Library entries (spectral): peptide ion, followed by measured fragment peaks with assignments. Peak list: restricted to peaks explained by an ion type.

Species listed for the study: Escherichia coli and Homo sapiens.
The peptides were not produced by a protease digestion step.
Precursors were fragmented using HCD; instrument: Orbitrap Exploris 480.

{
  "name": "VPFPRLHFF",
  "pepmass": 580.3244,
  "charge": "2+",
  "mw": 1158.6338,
  "peakList": [[110.0713, 19, "H immonium"], [120.0808, 57, "F immonium"], [166.0859, 5, "y1"], [169.1336, 18, "a2"], [197.1285, 22, "b2"], [217.1335, 40, "PF-CO internal"], [245.1287, 17, "PF internal"], [313.1540, 19, "y2"], [326.1893, 3, "b3-H2O"], [344.1965, 2, "b3"], [408.7304, 5, "y6++"], [424.2520, 8, "b7++"], [450.2122, 3, "y3"], [482.2637, 7, "y7++"], [497.7821, 2, "b8++"], [504.3021, 4, "PRLH internal"], [530.7898, 41, "y8++"], [611.3628, 2, "PFPRL internal"], [651.3734, 9, "PRLHF internal"], [682.4354, 2, "a6"], [710.4299, 2, "b6"], [719.3975, 5, "y5"], [748.4258, 22, "PFPRLH internal"], [799.4280, 6, "y6-NH3"], [816.4517, 100, "y6"], [819.5007, 6, "a7"], [847.4933, 24, "b7"], [946.4963, 3, "y7-NH3"], [963.5201, 48, "y7"], [1043.5466, 2, "y8-NH3"], [1060.5745, 33, "y8"]]
}
Probability: 99%

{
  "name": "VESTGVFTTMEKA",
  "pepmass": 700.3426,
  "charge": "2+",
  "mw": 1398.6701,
  "peakList": [[120.0810, 28, "F immonium"], [161.0926, 5, "ST-CO internal"], [171.0766, 7, "ST-H2O internal"], [189.0874, 6, "ST internal"], [201.1237, 100, "a2"], [218.1505, 16, "y2"], [229.1188, 76, "b2"], [240.1347, 15, "EK-H2O internal"], [258.1445, 7, "EK internal"], [298.1407, 7, "b3-H2O"], [316.1508, 9, "b3"], [329.1838, 5, "y3-H2O"], [345.1775, 4, "STGV internal"], [347.1938, 7, "y3"], [399.1866, 4, "b4-H2O"], [446.2251, 4, "a5"], [456.2108, 6, "b5-H2O"], [463.1867, 5, "TTME internal"], [474.2231, 6, "b5"], [478.2333, 10, "y4"], [579.2809, 15, "y5"], [680.3296, 21, "y6"], [809.3846, 4, "y7-H2O"], [827.3977, 51, "y7"], [926.4644, 12, "y8"], [983.4890, 33, "y9"], [1084.5382, 18, "y10"], [1153.5619, 6, "y11-H2O"], [1171.5685, 61, "y11"], [1282.5999, 5, "y12-H2O"], [1300.6083, 10, "y12"]]
}
Probability: 99%

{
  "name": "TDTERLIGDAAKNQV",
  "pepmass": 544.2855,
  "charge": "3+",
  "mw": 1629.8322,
  "peakList": [[189.0872, 84, "a2"], [217.0822, 100, "b2"], [228.1348, 20, "y2-H2O"], [343.1605, 20, "y3-NH3"], [488.2869, 32, "y4"], [542.3027, 31, "y5-NH3"], [559.3218, 33, "y5"], [592.8326, 35, "y11++"], [603.2715, 44, "b5"], [630.3624, 33, "y6"], [657.3655, 19, "y12++"], [688.3682, 26, "a6"], [698.3445, 22, "b6-H2O"], [699.3716, 43, "y13-NH3++"], [707.8848, 77, "y13++"], [716.3572, 94, "b6"], [756.4004, 19, "y14-H2O++"], [756.8984, 24, "y14-NH3++"], [757.3904, 37, "b14++"], [765.3923, 35, "y14++"], [802.4084, 52, "y8"], [829.4503, 24, "b7"], [1001.4884, 31, "b9"]]
}
Probability: 99%

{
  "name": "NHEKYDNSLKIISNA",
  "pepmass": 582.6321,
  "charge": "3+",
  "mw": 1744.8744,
  "peakList": [[110.0715, 100, "H immonium"], [136.0759, 92, "Y immonium"], [187.0718, 38, "y2-NH3"], [204.0985, 36, "y2"], [235.0831, 40, "b2-NH3"], [252.1093, 90, "b2"], [274.1025, 18, "y3-NH3"], [381.1527, 31, "b3"], [551.2476, 20, "b9++"], [615.2994, 48, "b10++"], [663.3336, 37, "b11-NH3++"], [671.8436, 64, "b11++"], [728.3815, 25, "b12++"], [763.3948, 20, "b13-NH3++"], [771.8916, 23, "b13++"], [772.3965, 26, "b13++ M+1"], [787.3284, 22, "b6"], [1084.4760, 25, "b9-NH3"], [1101.4998, 49, "b9"]]
}
Probability: 99%